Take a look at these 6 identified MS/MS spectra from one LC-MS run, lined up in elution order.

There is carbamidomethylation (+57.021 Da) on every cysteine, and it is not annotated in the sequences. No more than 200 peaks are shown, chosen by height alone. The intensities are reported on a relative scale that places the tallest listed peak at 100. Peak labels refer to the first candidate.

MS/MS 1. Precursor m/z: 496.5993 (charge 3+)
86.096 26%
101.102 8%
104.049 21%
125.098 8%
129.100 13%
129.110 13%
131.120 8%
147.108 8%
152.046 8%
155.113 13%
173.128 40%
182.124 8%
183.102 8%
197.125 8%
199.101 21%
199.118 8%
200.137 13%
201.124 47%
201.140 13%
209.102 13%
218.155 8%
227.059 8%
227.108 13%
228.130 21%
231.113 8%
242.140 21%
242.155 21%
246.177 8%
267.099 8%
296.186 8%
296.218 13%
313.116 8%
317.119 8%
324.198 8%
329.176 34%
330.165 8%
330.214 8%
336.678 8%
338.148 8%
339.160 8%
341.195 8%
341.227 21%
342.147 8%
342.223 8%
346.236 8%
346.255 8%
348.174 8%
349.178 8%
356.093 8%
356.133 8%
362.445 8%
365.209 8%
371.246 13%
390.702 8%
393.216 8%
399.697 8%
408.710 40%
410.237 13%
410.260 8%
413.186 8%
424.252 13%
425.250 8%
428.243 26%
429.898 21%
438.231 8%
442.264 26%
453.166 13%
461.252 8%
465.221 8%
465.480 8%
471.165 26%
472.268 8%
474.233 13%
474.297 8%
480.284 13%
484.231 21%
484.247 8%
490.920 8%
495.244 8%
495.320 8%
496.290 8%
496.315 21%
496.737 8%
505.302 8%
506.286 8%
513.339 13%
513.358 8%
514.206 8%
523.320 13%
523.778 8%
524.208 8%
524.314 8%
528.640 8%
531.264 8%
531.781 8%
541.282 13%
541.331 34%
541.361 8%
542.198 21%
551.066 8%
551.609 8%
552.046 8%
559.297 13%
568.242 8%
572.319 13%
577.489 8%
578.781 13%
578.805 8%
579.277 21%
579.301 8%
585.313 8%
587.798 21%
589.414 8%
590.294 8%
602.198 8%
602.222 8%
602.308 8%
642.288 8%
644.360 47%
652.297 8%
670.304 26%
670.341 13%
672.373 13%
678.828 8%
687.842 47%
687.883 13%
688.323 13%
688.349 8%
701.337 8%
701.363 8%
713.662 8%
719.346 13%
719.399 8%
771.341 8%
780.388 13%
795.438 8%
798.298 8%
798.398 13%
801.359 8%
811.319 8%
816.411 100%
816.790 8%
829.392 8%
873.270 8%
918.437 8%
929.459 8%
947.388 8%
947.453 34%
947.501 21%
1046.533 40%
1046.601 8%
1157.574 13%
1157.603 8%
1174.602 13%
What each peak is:
719.346	y6
816.411	y7
408.710	y7(2+)
947.453	y8
474.233	y8(2+)
1046.533	y9
1174.602	y10
587.798	y10(2+)
687.842	y12(2+)
201.124	b2
442.264	b4
541.331	b5
672.373	b6
701.337	y6-18
798.398	y7-18
399.697	y7-18(2+)
929.459	y8-18
465.221	y8-18(2+)
1157.574	y10-17
578.781	y10-18(2+)
579.277	y10-17(2+)
424.252	b4-18
523.320	b5-18
524.314	b5-17
173.128	a2
513.339	a5
490.920	prec-17(3+)
670.304	int PEEDAK
86.096	Imm-L/I
688.349	y12(2+) M+1
Sequence: LSIQVMPEEDAKK
Confidence: 0.99

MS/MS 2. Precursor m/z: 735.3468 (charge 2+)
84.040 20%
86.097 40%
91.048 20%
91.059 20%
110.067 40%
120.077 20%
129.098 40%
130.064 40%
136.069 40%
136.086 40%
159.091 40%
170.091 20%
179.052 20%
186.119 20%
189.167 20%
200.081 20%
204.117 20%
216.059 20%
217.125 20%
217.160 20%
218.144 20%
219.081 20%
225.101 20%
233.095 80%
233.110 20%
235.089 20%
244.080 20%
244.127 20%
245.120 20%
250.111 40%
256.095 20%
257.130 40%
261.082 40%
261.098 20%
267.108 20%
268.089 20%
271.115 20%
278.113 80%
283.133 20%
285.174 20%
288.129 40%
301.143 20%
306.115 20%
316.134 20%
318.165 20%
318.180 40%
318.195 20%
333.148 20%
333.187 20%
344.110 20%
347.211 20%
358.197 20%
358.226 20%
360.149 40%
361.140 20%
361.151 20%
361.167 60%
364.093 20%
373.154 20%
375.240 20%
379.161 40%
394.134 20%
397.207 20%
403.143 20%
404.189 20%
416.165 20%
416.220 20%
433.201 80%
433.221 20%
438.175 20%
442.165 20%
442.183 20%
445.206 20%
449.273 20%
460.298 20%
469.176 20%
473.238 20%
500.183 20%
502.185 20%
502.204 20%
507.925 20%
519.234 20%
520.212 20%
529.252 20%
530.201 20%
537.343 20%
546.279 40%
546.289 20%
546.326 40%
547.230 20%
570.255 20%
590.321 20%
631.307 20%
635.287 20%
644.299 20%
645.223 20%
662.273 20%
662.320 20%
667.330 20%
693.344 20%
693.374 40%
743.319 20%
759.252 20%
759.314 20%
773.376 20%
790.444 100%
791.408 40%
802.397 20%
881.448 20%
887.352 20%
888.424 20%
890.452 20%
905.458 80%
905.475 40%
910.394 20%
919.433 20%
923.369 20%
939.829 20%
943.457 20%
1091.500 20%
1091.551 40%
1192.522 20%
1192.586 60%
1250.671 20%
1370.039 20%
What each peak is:
318.180	y3
433.201	y4
546.289	y5
693.344	y6
1091.500	y9
1192.586	y10
278.113	b2
379.161	b3
529.252	y5-17
773.376	y7-17
888.424	y8-17
261.082	b2-17
547.230	b4-18
759.314	b6-18
86.097	Imm-L/I
159.091	Imm-W
Sequence: YNTWDPFLDNGK
Confidence: 0.90

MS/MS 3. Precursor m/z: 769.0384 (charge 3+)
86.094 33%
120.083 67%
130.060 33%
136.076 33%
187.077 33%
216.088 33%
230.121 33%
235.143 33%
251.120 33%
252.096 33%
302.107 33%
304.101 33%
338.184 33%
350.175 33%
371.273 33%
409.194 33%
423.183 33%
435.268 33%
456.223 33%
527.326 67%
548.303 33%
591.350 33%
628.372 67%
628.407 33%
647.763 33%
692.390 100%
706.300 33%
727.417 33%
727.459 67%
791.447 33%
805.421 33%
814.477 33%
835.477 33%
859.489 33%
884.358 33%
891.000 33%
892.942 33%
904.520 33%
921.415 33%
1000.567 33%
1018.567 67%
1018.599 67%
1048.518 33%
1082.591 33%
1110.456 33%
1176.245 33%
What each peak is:
692.390	y6
791.447	y7
1082.591	y10
350.175	b3
884.358	b8
1110.456	b10
338.184	y6-17(2+)
727.459	y7-64
235.143	a2
120.083	Imm-F
136.076	Imm-Y
Sequence: VYSESACSPELGFSVTGVIM(ox)R
Confidence: 0.90

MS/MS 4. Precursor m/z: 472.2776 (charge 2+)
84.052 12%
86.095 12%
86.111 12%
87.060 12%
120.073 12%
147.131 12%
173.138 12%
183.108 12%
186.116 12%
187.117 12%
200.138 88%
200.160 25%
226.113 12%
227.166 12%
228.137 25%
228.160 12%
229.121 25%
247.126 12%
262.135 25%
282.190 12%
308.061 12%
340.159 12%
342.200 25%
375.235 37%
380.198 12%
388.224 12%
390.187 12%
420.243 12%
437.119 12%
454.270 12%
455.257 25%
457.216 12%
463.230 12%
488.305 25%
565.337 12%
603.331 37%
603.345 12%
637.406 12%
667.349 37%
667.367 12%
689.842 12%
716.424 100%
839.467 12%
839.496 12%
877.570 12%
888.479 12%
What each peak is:
262.135	y2
488.305	y4
603.331	y5
716.424	y6
228.137	b2
200.138	a2
342.200	int ILD
86.095	Imm-L/I
Sequence: NILDLIDK
Confidence: 0.95

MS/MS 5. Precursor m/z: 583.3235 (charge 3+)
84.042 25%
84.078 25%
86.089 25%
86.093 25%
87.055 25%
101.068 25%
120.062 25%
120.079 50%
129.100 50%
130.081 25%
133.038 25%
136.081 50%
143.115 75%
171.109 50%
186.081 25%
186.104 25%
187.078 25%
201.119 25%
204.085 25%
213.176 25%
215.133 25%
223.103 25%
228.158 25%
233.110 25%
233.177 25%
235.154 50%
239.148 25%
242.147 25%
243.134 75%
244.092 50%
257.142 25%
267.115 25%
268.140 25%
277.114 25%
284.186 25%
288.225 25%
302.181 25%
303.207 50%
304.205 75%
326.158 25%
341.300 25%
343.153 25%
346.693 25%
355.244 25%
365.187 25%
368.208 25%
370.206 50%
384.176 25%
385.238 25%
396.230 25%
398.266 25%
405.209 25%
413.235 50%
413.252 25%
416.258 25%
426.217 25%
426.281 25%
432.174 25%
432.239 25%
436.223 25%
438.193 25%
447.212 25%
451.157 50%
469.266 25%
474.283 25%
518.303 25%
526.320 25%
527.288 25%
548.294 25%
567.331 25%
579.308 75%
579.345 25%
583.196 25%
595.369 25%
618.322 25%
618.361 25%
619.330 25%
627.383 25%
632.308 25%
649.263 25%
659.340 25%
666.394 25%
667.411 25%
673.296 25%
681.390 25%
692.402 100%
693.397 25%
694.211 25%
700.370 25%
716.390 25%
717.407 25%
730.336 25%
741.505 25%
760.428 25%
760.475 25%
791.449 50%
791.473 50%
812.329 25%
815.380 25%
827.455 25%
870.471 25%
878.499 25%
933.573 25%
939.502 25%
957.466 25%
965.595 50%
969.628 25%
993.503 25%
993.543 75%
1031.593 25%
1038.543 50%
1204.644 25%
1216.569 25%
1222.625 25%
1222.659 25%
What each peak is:
303.207	y3
432.239	y4
579.308	y5
692.402	y6
791.473	y7
396.230	y7(2+)
878.499	y8
993.543	y9
1222.625	y11
413.235	b4
526.320	b5
627.383	b6
870.471	b8
1204.644	y11-18
1038.543	b10-18
143.115	a2
432.174	int TQDS
120.079	Imm-F
Sequence: AVLEITQDSVIFEGVK
Confidence: 0.99

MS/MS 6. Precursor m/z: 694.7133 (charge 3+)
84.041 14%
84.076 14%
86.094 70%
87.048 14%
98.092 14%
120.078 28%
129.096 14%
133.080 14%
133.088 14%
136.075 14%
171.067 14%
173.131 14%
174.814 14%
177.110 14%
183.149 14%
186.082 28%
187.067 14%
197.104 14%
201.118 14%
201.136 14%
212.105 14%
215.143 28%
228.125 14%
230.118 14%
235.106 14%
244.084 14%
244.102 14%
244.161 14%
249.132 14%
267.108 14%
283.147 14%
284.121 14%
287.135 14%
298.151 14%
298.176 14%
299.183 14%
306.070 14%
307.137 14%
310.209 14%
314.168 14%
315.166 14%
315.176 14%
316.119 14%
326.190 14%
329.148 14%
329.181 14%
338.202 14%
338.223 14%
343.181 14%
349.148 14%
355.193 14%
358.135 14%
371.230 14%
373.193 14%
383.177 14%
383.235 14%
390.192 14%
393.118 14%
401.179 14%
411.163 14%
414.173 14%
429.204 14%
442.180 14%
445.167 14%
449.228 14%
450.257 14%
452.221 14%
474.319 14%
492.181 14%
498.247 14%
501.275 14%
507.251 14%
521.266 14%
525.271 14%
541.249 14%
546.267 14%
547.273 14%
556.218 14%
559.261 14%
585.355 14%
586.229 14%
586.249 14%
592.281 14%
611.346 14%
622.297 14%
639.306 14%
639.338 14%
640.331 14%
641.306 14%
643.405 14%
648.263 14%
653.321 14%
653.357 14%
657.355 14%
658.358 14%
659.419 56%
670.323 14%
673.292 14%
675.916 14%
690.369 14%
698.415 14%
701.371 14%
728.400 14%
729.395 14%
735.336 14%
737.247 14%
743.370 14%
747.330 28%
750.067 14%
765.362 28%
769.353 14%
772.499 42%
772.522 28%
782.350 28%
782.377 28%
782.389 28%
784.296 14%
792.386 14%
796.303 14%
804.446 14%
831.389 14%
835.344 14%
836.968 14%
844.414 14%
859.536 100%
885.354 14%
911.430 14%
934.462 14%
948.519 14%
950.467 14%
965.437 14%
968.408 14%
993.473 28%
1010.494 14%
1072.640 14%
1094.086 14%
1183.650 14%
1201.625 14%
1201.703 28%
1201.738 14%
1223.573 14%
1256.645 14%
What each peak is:
659.419	y6
772.499	y7
859.536	y8
1072.640	y10
1201.703	y11
653.321	b6
782.377	b7
1010.494	b9
585.355	y5-17
521.266	b5-18
765.362	b7-17
993.473	b9-17
310.209	a3
Sequence: (pyro)-QLISNNEVENVSIGQTLIK
Confidence: 0.90

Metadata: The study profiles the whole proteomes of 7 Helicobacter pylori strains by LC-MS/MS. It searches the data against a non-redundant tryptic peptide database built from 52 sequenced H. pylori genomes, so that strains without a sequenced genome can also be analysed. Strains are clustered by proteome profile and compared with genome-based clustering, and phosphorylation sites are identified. Sample conditions: organism: Helicobacter pylori. Peptides were generated by digestion with trypsin.